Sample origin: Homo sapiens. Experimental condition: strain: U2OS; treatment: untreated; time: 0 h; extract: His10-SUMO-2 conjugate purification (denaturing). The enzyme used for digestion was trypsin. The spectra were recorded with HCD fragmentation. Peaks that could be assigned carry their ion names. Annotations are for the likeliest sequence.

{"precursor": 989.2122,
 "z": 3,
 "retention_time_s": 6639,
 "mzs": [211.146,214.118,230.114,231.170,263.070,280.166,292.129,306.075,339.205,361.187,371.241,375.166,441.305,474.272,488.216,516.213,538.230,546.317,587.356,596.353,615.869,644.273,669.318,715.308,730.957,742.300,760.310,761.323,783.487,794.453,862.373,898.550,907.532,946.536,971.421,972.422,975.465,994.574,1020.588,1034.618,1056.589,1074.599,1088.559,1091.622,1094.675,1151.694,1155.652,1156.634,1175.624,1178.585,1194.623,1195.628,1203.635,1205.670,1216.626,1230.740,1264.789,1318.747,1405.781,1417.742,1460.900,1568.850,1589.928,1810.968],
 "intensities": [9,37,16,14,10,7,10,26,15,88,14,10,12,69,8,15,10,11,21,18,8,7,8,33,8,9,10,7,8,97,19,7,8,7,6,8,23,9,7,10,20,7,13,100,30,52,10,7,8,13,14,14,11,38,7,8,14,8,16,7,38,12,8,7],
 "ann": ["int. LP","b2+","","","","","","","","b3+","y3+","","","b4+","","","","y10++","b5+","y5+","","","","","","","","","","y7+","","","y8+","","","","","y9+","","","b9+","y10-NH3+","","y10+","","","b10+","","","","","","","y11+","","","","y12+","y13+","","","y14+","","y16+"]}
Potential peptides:
1) (carb)-AVFLLQNNLVELYSLNPSLPTPQPVR (prob. 0.99)
Chemical formula: C136H217N35O39
Calculated monoisotopic mass: 2964.6073 Da
Species: Homo sapiens
Neutral mass: 2964.615 Da